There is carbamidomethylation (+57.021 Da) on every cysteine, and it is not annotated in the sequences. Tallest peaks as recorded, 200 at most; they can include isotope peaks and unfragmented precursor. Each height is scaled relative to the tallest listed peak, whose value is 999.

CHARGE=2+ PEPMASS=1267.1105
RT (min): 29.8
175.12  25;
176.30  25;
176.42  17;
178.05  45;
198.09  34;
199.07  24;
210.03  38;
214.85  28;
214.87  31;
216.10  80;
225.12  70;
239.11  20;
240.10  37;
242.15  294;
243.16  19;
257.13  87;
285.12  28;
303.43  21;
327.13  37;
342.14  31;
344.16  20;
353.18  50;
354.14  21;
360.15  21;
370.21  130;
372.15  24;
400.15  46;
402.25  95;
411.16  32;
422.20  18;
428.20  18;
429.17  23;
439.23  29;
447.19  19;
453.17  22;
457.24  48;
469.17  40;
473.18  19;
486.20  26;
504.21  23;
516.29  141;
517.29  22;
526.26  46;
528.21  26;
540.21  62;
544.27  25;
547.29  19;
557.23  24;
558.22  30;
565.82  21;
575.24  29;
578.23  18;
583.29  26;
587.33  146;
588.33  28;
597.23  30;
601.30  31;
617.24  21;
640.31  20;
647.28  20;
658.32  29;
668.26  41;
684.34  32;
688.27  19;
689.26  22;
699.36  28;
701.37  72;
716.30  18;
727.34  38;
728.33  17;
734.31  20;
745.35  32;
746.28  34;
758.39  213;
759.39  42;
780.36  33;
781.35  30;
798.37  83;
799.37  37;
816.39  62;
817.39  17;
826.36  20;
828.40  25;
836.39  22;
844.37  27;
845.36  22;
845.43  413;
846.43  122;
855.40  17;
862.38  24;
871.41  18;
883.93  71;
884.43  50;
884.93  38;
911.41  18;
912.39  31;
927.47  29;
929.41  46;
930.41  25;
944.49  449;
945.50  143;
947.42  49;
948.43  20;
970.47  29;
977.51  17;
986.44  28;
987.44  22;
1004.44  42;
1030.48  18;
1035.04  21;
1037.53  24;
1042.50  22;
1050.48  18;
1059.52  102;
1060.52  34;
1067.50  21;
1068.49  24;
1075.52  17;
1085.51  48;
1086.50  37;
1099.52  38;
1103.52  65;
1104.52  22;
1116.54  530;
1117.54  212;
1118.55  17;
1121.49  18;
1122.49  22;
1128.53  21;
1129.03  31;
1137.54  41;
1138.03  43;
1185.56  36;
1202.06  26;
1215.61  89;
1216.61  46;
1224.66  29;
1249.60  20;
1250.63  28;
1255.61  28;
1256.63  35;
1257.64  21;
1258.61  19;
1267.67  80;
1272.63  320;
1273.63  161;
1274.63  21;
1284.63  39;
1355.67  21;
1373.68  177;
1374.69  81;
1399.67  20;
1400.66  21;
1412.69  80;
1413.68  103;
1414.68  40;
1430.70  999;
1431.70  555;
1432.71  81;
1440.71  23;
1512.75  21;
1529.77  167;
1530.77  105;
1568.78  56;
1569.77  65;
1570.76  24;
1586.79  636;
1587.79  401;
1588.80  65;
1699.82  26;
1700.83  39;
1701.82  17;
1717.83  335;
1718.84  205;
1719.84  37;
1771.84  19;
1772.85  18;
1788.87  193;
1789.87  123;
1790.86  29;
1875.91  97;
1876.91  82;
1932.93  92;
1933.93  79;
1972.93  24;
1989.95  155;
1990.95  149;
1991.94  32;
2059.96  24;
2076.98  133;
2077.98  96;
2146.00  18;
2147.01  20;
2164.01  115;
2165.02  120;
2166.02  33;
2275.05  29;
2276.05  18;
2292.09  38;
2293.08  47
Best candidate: LQQSSGGSAMGVGTGVGDVSGNANRVQ (confidence 0.99)
Mods: none
Elemental formula: C100H169N35O40S
Monoisotopic mass: 2532.1987 Da
Bond coverage: 23 of 26
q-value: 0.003
Source protein: Uncharacterized protein (NITINOP_2473, A0A0S4KTS7)
Termini: one end was not made by the enzyme
Interpreted peaks:
| m/z | ion |
|---|---|
| 198.09 | internal QS-H2O |
| 216.10 | internal QS |
| 225.12 | b2-NH3 |
| 242.15 | b2 |
| 243.16 | b2 isotope |
| 257.13 | internal QQ |
| 344.16 | internal QQS |
| 353.18 | b3-NH3 |
| 360.15 | internal QSSG |
| 370.21 | b3 |
| 402.25 | y3 |
| 439.23 | b4-H2O |
| 457.24 | b4 |
| 516.29 | y4 |
| 517.29 | y4 isotope |
| 526.26 | b5-H2O |
| 544.27 | b5 |
| 583.29 | b6-H2O |
| 587.33 | y5 |
| 588.33 | y5 isotope |
| 601.30 | b6 |
| 640.31 | b7-H2O |
| 658.32 | b7 |
| 684.34 | y6-NH3 |
| 701.37 | y6 |
| 727.34 | b8-H2O |
| 728.33 | b8-NH3 |
| 745.35 | b8 |
| 758.39 | y7 |
| 759.39 | y7 isotope |
| 798.37 | b9-H2O |
| 799.37 | b9-H2O isotope |
| 816.39 | b9 |
| 817.39 | b9 isotope |
| 828.40 | y8-NH3 |
| 845.43 | y8 |
| 846.43 | y8 isotope |
| 927.47 | y9-NH3 |
| 929.41 | b10-H2O |
| 930.41 | b10-H2O isotope |
| 944.49 | y9 |
| 945.50 | y9 isotope |
| 947.42 | b10 |
| 948.43 | b10 isotope |
| 986.44 | b11-H2O |
| 987.44 | b11-H2O isotope |
| 1004.44 | b11 |
| 1030.48 | y23-NH3++ |
| 1042.50 | y10-NH3 |
| 1059.52 | y10 |
| 1060.52 | y10 isotope |
| 1075.52 | a12 |
| 1085.51 | b12-H2O |
| 1099.52 | y11-NH3 |
| 1103.52 | b12 |
| 1104.52 | b12 isotope |
| 1116.54 | y11 |
| 1117.54 | y11 isotope |
| 1118.55 | y11 2nd isotope |
| 1137.54 | y25-H2O++ |
| 1138.03 | y25-H2O++ isotope |
| 1185.56 | b26-NH3++ |
| 1202.06 | y26-NH3++ |
| 1215.61 | y12 |
| 1216.61 | y12 isotope |
| 1255.61 | y13-NH3 |
| 1272.63 | y13 |
| 1273.63 | y13 isotope |
| 1274.63 | y13 2nd isotope |
| 1355.67 | y14-H2O |
| 1373.68 | y14 |
| 1374.69 | y14 isotope |
| 1399.67 | b16-H2O |
| 1400.66 | b16-NH3 |
| 1412.69 | y15-H2O |
| 1413.68 | y15-NH3 |
| 1414.68 | y15-NH3 isotope |
| 1430.70 | y15 |
| 1431.70 | y15 isotope |
| 1432.71 | y15 2nd isotope |
| 1512.75 | y16-NH3 |
| 1529.77 | y16 |
| 1530.77 | y16 isotope |
| 1568.78 | y17-H2O |
| 1569.77 | y17-NH3 |
| 1570.76 | y17-NH3 isotope |
| 1586.79 | y17 |
| 1587.79 | y17 isotope |
| 1588.80 | y17 2nd isotope |
| 1699.82 | y18-H2O |
| 1700.83 | y18-H2O isotope |
| 1717.83 | y18 |
| 1718.84 | y18 isotope |
| 1719.84 | y18 2nd isotope |
| 1771.84 | y19-NH3 |
| 1772.85 | y19-NH3 isotope |
| 1788.87 | y19 |
| 1789.87 | y19 isotope |
| 1875.91 | y20 |
| 1876.91 | y20 isotope |
| 1932.93 | y21 |
| 1933.93 | y21 isotope |
| 1972.93 | y22-NH3 |
| 1989.95 | y22 |
| 1990.95 | y22 isotope |
| 1991.94 | y22 2nd isotope |
| 2059.96 | y23-NH3 |
| 2076.98 | y23 |
| 2077.98 | y23 isotope |
| 2146.00 | y24-H2O |
| 2147.01 | y24-H2O isotope |
| 2164.01 | y24 |
| 2165.02 | y24 isotope |
| 2166.02 | y24 2nd isotope |
| 2275.05 | y25-NH3 |
| 2276.05 | y25-NH3 isotope |
| 2292.09 | y25 |
| 2293.08 | y25 isotope |

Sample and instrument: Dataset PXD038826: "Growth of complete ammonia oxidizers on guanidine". Sample origin: Candidatus Nitrospira inopinata. Enzyme: trypsin. Peptides were fragmented with HCD and the spectra were recorded on Q Exactive HF.